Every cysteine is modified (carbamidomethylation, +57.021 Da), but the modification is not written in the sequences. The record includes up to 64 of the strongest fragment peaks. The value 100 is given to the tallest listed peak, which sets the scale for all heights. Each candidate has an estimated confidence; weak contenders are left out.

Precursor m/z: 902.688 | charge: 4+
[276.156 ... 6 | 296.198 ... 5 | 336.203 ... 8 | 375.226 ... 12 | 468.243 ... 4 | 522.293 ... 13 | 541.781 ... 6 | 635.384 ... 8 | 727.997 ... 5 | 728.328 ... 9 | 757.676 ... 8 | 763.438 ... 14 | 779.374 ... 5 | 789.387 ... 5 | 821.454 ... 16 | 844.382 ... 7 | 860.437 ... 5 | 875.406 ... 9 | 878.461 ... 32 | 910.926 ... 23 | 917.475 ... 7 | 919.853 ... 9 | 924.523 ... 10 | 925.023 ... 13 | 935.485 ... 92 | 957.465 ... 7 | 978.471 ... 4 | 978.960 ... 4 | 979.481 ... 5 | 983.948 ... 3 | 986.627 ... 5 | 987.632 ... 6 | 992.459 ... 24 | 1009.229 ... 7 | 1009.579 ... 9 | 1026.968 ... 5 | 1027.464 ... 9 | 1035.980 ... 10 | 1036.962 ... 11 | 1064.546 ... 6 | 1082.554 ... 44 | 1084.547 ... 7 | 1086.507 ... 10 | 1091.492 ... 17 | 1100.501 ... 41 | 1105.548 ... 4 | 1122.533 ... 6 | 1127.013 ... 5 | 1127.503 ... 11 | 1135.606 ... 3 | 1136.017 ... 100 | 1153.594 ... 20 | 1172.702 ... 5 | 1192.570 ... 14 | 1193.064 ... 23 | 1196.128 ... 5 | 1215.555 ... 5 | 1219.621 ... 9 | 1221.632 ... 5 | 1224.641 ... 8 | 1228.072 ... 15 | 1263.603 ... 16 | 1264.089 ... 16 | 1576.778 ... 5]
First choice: VVHSYEELEENYTRAYSEALAAFGN(deam)GALFVEK - 99%
Modified residues: deamidation on N25; Theoretical neutral mass: 3606.7155 Da; Intensity explained: 77%; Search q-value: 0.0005
Identified fragments: b19++ = 1136.017 | y9 = 935.485 | y10 = 1082.554 | b18++ = 1100.501 | y8 = 878.461 | b16++ = 992.459 | b20++ isotope = 1193.064 | b15++ = 910.926 | y11 = 1153.594 | b18-H2O++ = 1091.492 | b22++ = 1263.603 | b21++ = 1228.072 | y7 = 763.438 | b20++ = 1192.570 | y4 = 522.293 | y3 = 375.226 | b19-NH3++ = 1127.503 | b9 = 1086.507 | b17++ = 1035.980 | b17-NH3++ = 1027.464 | b14++ = 875.406 | y5 = 635.384 | b3 = 336.203 | b19+++ = 757.676 | y12 = 1224.641 | b7 = 844.382 | y9-H2O = 917.475 | b8 = 957.465 | y10-H2O = 1064.546 | y2 = 276.156 | y10++ = 541.781 | b10 = 1215.555 | b17-H2O++ = 1026.968 | b19-H2O++ = 1127.013 | y8-H2O = 860.437 | y9++ = 468.243 | b16-NH3++ = 983.948

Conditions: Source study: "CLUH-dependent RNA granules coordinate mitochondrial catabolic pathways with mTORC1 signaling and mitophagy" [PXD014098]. The sample comes from Mus musculus. Experimental condition: material: primary hepatocytes; genotype: liver-specific Cluh knockout. Proteolysis was carried out with trypsin. Instrument and fragmentation method: Q Exactive, HCD.